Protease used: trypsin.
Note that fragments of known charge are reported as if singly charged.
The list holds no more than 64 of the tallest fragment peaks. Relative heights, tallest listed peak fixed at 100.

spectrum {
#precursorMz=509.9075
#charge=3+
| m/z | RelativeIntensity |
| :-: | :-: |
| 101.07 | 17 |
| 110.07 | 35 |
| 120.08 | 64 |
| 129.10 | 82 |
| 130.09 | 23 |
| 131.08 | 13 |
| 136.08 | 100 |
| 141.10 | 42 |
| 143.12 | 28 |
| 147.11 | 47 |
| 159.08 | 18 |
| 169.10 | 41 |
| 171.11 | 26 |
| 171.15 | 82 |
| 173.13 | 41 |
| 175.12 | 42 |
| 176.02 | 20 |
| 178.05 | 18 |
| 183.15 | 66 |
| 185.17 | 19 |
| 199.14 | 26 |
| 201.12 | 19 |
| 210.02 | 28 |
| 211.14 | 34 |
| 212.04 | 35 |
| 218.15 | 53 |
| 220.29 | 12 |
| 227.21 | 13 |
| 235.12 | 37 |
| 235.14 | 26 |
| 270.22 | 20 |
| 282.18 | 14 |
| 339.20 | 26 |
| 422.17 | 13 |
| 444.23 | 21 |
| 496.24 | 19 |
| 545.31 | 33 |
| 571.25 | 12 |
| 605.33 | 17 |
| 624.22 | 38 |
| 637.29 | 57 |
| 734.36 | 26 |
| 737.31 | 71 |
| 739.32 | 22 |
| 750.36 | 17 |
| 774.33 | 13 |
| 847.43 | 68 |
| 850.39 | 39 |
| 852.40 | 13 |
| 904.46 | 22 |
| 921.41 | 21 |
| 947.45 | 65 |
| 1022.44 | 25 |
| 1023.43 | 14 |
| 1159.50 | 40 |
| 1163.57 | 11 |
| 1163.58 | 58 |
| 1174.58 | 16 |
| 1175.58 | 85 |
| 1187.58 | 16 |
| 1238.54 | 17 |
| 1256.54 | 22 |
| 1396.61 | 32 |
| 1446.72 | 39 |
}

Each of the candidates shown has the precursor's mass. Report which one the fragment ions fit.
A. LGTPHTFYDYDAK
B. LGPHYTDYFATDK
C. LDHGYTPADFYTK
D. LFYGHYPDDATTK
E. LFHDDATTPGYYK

A, sequence LGTPHTFYDYDAK.

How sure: almost certain
Interpreted peaks: 110.07 is imm(H), 120.08 is imm(F), 129.10 is y1-H2O, 130.09 is y1-NH3, 136.08 is imm(Y), 143.12 is a2, 147.11 is y1, 171.11 is b2, 201.12 is y2-NH3, 218.15 is y2, 496.24 is y4, 571.25 is y9-H2O++, 774.33 is y6, 921.41 is y7, 1022.44 is y8, 1159.50 is y9, 1238.54 is y10-H2O, 1256.54 is y10, 1396.61 is y12-H2O